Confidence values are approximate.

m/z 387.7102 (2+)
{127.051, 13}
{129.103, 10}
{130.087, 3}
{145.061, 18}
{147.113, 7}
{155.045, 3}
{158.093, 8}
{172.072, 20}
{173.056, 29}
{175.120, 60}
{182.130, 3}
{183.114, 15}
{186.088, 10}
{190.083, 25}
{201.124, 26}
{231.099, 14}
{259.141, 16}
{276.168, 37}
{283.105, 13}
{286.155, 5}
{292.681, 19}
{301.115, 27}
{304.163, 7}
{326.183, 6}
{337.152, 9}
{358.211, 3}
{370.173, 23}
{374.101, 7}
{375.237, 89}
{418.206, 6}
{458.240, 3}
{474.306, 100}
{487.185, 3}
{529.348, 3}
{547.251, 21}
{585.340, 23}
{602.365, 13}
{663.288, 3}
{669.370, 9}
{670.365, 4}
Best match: DGQVVTR 99%
Modified residues: none; Precursor mass error: +3.5 ppm; Explained intensity: 72%; Bonds covered: 5 of 6; Order taken from the database: D1-G2
What each peak is:
145.061  a2
155.045  b2-H2O
158.093  y1-NH3
173.056  b2
175.120  y1
183.114  int VT-H2O
186.088  int GQ
201.124  int VT
259.141  y2-NH3
276.168  y2
283.105  b3-H2O
292.681  y5-H2O++
301.115  b3
358.211  y3-NH3
375.237  y3
474.306  y4
585.340  y5-NH3
602.365  y5

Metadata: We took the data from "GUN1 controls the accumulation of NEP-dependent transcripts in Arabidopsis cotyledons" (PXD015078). The sample comes from Arabidopsis thaliana. Conditions of this sample: strain: Col-0; genotype: wild type; material: seedlings (cotyledons); treatment: lincomycin; time: 6 days after sowing; extract: soluble protein fraction. The proteins were cleaved with trypsin. For these measurements the instrument was Q Exactive.